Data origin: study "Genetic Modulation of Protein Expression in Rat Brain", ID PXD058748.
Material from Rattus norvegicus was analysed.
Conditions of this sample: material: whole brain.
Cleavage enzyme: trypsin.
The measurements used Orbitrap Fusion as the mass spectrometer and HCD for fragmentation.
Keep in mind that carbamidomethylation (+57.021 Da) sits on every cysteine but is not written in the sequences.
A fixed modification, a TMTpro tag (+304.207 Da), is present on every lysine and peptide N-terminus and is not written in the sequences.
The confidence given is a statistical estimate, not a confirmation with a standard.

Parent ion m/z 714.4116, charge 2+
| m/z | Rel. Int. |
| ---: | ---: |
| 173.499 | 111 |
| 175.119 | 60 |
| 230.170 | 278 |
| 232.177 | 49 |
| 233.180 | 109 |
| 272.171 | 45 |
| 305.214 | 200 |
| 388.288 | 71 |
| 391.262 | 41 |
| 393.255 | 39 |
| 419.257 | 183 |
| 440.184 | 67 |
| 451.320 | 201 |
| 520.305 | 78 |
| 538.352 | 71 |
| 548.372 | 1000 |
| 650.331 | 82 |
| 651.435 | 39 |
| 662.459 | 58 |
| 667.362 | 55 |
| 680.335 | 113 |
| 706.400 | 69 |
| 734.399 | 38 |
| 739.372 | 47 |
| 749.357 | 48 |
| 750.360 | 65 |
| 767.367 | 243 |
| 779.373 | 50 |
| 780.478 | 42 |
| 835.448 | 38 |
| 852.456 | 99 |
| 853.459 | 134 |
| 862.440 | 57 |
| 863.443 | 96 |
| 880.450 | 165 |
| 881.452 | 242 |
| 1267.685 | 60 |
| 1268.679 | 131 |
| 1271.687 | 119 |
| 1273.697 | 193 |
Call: NTCSIPK (0.98)
PTMs: only the fixed ones
Calculated monoisotopic mass: 1426.8099 Da
Mass error: -0.9 ppm
Share of listed intensity explained: 51%
Bonds covered: 6 of 6
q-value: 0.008
Explained peaks: 305.214 = whole tag; 391.262 = a1; 419.257 = b1; 451.320 = y1; 520.305 = b2; 548.372 = y2; 680.335 = b3; 739.372 = a4; 749.357 = b4-H2O; 767.367 = b4; 852.456 = a5; 862.440 = b5-H2O; 880.450 = b5